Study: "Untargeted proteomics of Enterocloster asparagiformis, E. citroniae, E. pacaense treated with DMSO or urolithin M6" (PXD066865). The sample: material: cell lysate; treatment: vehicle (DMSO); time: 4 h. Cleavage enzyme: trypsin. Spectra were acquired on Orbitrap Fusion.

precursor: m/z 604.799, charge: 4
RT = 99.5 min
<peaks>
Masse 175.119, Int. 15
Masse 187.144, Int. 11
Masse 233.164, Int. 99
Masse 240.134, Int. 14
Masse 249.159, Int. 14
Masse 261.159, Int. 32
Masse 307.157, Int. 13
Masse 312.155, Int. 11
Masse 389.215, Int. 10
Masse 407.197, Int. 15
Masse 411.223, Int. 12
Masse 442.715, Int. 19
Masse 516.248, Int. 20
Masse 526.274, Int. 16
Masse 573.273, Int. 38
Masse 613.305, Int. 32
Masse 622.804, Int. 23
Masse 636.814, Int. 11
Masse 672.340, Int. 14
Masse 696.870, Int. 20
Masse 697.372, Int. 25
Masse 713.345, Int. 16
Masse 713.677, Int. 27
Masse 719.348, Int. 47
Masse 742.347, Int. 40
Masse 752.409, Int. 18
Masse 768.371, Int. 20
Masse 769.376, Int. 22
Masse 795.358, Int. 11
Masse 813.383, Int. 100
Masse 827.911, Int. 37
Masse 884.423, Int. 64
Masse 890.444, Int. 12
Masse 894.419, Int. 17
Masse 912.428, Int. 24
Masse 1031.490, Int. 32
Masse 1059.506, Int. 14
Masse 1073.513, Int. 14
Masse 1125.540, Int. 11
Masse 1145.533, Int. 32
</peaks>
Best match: LFEDEKPDVVVNFAAESHVDR
Confidence: secure
Mods: none; Theoretical neutral mass: 2415.1707 Da; Intensity explained: 74%; Backbone bonds with an ion: 14 of 20; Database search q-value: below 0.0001; From protein: dTDP-glucose 4,6-dehydratase (rfbB, C0CU74); Location: 69-89; Order not shown by the fragments: E3-K6, P7-V9, V19-D20
Peaks accounted for: 175.119 y1, 389.215 y3, 526.274 y4, 613.305 y5, 307.157 y5^2+, 742.347 y6, 813.383 y7, 407.197 y7^2+, 884.423 y8, 442.715 y8^2+, 1031.490 y9, 516.248 y9^2+, 1145.533 y10, 573.273 y10^2+, 622.804 y11^2+, 672.340 y12^2+, 827.911 y15^2+, 719.348 y19^3+, 768.371 y20^3+, 261.159 b2, 1073.513 b9, 233.164 a2, 312.155 int. PDV, 411.223 int. PDVV